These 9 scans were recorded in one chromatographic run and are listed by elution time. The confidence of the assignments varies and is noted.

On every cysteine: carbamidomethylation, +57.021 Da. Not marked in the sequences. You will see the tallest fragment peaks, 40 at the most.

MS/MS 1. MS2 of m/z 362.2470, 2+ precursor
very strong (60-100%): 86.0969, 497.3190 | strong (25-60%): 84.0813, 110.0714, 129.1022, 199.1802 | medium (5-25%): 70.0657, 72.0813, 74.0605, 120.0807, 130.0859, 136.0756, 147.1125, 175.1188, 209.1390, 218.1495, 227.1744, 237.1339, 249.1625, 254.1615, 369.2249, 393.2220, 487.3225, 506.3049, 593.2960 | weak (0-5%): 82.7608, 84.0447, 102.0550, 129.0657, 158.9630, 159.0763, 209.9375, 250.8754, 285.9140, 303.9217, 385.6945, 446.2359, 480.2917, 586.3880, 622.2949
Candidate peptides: unidentified

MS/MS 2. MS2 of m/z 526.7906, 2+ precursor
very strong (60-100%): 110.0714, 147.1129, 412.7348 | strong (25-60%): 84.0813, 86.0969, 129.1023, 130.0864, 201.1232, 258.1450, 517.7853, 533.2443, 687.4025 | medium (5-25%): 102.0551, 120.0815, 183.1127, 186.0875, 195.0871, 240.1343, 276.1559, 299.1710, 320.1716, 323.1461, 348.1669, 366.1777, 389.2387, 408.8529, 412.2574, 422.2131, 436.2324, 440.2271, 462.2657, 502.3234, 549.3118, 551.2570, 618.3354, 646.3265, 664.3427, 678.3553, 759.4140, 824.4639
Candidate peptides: unidentified

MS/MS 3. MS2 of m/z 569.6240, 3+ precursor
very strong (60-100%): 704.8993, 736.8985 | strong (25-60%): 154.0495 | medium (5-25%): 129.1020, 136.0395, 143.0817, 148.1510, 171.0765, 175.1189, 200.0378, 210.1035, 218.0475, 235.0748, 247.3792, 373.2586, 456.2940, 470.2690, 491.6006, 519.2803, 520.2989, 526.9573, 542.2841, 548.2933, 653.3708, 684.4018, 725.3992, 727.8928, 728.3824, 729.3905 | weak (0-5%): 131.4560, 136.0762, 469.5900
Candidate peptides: no peptide assigned

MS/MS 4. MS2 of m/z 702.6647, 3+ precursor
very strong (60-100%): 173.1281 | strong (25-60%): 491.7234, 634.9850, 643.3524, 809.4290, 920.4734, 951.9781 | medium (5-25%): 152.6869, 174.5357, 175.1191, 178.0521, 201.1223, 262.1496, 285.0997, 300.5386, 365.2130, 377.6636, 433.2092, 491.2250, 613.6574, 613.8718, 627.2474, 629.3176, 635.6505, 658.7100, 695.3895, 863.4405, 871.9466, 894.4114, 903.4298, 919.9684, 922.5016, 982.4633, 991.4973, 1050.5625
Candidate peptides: no confident match

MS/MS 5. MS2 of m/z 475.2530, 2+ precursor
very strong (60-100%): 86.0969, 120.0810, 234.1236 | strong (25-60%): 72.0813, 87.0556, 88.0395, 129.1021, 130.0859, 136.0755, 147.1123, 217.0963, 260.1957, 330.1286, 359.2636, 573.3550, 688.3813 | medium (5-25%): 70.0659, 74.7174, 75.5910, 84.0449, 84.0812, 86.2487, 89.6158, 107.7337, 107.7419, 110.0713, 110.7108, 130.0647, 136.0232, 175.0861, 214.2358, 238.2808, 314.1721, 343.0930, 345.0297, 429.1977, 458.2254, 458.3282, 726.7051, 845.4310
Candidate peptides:
- NFDDVVLK, probability 0.98
Chemical formula: C43H68N10O14
Theoretical neutral mass: 948.4916 Da
Protein: protein disulfide-isomerase (ASPBRDRAFT_58245, A0A1L9U943)
Species: Aspergillus brasiliensis
Order taken from the database: N1-F2
Peak assignments: 72.0813: imm V, 84.0812: imm K-NH3, 86.0969: imm L/I, 87.0556: a(1), 88.0395: imm D, 120.0810: imm F, 129.1021: y(1)-H2O, 130.0859: y(1)-NH3, 147.1123: y(1), 234.1236: a(2), 260.1957: y(2), 330.1286: DDV internal, 359.2636: y(3), 429.1977: DDVV internal, 458.3282: y(4), 573.3550: y(5), 688.3813: y(6)

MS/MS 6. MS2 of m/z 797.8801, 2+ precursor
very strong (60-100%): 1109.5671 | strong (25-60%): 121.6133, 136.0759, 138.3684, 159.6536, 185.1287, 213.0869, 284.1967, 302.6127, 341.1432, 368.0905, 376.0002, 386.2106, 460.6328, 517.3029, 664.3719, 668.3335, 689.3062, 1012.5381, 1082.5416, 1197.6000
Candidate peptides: not identified

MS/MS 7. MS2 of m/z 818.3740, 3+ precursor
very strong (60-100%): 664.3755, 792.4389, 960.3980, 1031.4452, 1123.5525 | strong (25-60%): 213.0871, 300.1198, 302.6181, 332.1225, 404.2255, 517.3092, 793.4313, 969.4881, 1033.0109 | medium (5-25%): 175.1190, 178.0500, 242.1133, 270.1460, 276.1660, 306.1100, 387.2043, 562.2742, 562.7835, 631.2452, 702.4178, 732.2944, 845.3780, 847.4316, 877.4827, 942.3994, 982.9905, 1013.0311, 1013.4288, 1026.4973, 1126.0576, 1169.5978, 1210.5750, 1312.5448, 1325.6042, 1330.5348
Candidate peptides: no reliable match

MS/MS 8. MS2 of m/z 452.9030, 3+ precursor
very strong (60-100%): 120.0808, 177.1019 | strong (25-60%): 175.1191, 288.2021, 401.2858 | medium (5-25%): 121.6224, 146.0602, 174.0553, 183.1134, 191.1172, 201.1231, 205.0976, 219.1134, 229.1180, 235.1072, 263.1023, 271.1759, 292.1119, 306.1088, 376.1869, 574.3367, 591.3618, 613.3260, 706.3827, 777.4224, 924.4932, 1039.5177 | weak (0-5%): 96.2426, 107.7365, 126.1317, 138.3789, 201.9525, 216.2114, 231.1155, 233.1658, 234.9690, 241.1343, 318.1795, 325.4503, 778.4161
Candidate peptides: no confident match

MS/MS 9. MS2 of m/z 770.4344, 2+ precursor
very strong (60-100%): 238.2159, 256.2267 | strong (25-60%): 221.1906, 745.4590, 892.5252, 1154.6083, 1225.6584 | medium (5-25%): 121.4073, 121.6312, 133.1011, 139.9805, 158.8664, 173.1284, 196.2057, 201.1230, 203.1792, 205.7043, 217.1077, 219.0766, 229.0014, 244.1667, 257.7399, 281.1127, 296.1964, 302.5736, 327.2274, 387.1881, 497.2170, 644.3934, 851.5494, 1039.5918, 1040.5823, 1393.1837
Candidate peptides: unknown

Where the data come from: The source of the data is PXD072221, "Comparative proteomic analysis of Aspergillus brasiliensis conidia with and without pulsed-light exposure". The sample derives from Aspergillus brasiliensis CBS 101740. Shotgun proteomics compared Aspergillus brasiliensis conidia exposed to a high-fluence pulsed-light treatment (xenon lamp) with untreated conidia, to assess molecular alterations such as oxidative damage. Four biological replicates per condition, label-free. Experimental condition: strain: CBS 101740; material: conidia; treatment: pulsed light; dose: 1.24 J/cm2. Protein cleavage by trypsin. Acquisition instrument: Q Exactive HF.